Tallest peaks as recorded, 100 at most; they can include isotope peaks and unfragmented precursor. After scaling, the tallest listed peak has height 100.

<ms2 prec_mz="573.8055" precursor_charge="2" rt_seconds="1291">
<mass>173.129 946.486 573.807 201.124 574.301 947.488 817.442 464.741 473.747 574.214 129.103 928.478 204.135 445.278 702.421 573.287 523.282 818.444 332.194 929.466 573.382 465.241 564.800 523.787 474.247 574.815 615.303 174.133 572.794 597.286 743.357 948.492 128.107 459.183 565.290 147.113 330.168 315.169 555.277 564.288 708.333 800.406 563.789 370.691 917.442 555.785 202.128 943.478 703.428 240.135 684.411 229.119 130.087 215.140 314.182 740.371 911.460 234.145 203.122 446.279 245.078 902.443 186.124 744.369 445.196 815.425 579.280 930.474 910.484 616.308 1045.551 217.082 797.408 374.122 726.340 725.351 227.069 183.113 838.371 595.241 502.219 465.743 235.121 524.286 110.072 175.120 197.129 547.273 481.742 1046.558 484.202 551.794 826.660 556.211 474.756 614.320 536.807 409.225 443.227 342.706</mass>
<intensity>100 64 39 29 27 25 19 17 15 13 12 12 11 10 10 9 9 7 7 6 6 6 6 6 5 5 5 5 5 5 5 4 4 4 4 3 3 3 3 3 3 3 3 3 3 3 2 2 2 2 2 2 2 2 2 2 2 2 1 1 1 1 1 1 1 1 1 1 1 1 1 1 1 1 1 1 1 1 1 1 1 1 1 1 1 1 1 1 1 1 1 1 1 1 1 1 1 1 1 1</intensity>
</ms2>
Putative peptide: TVEDEKLQGK (prob. 99%)
PTMs: none
Explained intensity: 76%
Protein match: Heat shock cognate 71 kDa protein (HSPA8, P11142)
Location: 552-561
Neutral mass: 1145.596 Da
Peak annotations: y1-18 (129.103); y1-17 (130.087); y1 (147.113); a2 (173.129); a2 isotope (174.133); b2-18 (183.113); y2-18 (186.124); b2 (201.124); b2 isotope (202.128); y2 (204.135); ED-28 internal (217.082); ED-18 internal (227.069); VE internal (229.119); ED internal (245.078); y3-18 (314.182); y3-17 (315.169); b3 (330.168); y3 (332.194); y6-18^2 (342.706); EDE internal (374.122); y7^2 (409.225); b4 (445.196); y4 (445.278); y4 isotope (446.279); y8-18^2 (464.741); y8-18^2 isotope (465.241); y8-18^2 2nd isotope (465.743); y8^2 (473.747); y8^2 isotope (474.247); EDEK internal (502.219); y9^2 (523.282); y9^2 isotope (523.787); y9^2 2nd isotope (524.286); prec-18^2 (564.800); prec-17^2 (565.290); prec^2 (573.807); y6-18 (684.411); y6 (702.421); y6 isotope (703.428); b7-18 (797.408); y7 (817.442); y7 isotope (818.444); y8-18 (928.478); y8-17 (929.466); y8-17 isotope (930.474); b8 (943.478); y8 (946.486); y8 isotope (947.488); y8 2nd isotope (948.492); y9 (1045.551); y9 isotope (1046.558)

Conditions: Sample origin: Homo sapiens. Ion dissociation was performed by HCD.